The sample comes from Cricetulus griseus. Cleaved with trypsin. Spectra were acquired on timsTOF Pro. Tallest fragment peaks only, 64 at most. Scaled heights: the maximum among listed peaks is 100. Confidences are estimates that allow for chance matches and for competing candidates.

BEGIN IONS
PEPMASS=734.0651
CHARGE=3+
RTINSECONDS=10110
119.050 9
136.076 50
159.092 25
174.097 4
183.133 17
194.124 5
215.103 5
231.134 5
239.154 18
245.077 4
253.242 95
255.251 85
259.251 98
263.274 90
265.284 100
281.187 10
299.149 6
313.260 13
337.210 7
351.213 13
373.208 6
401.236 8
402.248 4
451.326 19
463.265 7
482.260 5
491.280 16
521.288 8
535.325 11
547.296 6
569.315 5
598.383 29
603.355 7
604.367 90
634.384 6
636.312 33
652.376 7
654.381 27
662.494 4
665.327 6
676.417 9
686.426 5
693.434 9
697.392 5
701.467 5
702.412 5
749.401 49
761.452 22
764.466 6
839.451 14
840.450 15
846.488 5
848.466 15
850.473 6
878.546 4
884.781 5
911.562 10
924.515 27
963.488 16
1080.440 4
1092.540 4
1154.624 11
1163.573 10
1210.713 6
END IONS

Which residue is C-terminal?
K = lysine.

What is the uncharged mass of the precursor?
2199.173 Da, the result of (m/z minus 1.00728) times 3.

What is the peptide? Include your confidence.
(tmtpro)-DTDIVDEAIYYFK(tmtpro)
Chance of being right: 0.90
Runners-up: nothing close

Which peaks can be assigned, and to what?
{"136.076": "imm. Y", "451.326": "y1", "521.288": "b2", "598.383": "y2", "636.312": "b3", "749.401": "b4", "761.452": "y3", "840.450": "y11(2+)", "848.466": "b5", "924.515": "y4", "963.488": "b6", "1092.540": "b7", "1163.573": "b8"}

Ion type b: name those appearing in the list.
b2, b3, b4, b5, b6, b7 and b8.

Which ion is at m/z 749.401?
You are looking at b4 at m/z 749.401, which corresponds to the first 4 residues (DTDI), charge 1+.

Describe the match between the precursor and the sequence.
By calculation the m/z is 734.0605, which means an error of +6.3 ppm.